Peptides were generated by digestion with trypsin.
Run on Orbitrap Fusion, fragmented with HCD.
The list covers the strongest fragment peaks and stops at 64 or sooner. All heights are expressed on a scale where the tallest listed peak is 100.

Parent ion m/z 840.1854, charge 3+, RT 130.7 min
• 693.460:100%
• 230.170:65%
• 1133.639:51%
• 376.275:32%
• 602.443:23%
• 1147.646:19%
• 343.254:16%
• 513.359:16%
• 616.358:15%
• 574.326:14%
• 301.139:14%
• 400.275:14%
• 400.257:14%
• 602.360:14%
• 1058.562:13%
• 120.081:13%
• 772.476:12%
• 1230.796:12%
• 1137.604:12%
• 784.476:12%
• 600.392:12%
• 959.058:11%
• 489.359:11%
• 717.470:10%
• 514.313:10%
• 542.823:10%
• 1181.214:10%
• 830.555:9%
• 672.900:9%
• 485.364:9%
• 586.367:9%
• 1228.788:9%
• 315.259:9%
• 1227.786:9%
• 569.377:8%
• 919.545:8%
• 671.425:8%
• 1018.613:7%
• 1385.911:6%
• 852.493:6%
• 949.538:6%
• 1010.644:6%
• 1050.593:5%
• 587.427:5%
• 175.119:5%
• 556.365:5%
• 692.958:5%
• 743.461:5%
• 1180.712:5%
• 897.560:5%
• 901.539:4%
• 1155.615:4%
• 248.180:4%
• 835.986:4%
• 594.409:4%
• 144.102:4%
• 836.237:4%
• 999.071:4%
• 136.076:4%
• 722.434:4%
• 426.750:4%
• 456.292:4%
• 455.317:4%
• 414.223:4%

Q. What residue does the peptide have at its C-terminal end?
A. K, that is, lysine.

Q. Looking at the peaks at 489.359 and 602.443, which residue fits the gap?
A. For a gap of 113.084, the match is leucine or isoleucine (L/I), with residue mass 113.084.

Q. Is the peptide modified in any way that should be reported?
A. Yes; a TMT 6/10/11-plex tag on the N-terminus, a TMT 6/10/11-plex tag on K12 and a TMT 6/10/11-plex tag on K17.

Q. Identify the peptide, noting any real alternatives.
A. (+229.16)-LGISATFVDPTK(+229.16)LDLIK(+229.16), 99%

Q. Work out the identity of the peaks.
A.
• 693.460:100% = y_8++
• 230.170:65% = cleaved tag
• 1133.639:51% = b_9
• 376.275:32% = y_1
• 602.443:23% = y_3
• 1147.646:19% = ?
• 343.254:16% = b_1
• 513.359:16% = b_3
• 616.358:15% = ?
• 574.326:14% = ?
• 301.139:14% = ?
• 400.275:14% = b_2
• 400.257:14% = ?
• 602.360:14% = ?
• 1058.562:13% = ?
• 120.081:13% = imm(F)
• 772.476:12% = b_6
• 1230.796:12% = ?
• 1137.604:12% = ?
• 784.476:12% = PTK(+229.16)LD internal
• 600.392:12% = b_4
• 959.058:11% = b_14++
• 489.359:11% = y_2
• 717.470:10% = y_4
• 514.313:10% = ?
• 542.823:10% = ?
• 1181.214:10% = ?
• 830.555:9% = y_5
• 672.900:9% = ?
• 485.364:9% = a_3
• 586.367:9% = ?
• 1228.788:9% = ?
• 315.259:9% = a_1
• 1227.786:9% = ?
• 569.377:8% = ?
• 919.545:8% = b_7
• 671.425:8% = b_5
• 1018.613:7% = b_8
• 1385.911:6% = y_8
• 852.493:6% = ?
• 949.538:6% = ?
• 1010.644:6% = ?
• 1050.593:5% = ?
• 587.427:5% = ?
• 175.119:5% = ?
• 556.365:5% = PTK(+229.16) internal
• 692.958:5% = ?
• 743.461:5% = ?
• 1180.712:5% = ?
• 897.560:5% = PTK(+229.16)LDL internal
• 901.539:4% = b_13++
• 1155.615:4% = ?
• 248.180:4% = ?
• 835.986:4% = ?
• 594.409:4% = y_6++
• 144.102:4% = ?
• 836.237:4% = ?
• 999.071:4% = ?
• 136.076:4% = ?
• 722.434:4% = ?
• 426.750:4% = ?
• 456.292:4% = ?
• 455.317:4% = ?
• 414.223:4% = ?

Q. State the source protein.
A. cystathionine gamma-lyase (Cth, O97121), residues 120 to 136.

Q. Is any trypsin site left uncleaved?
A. 1, namely after K12.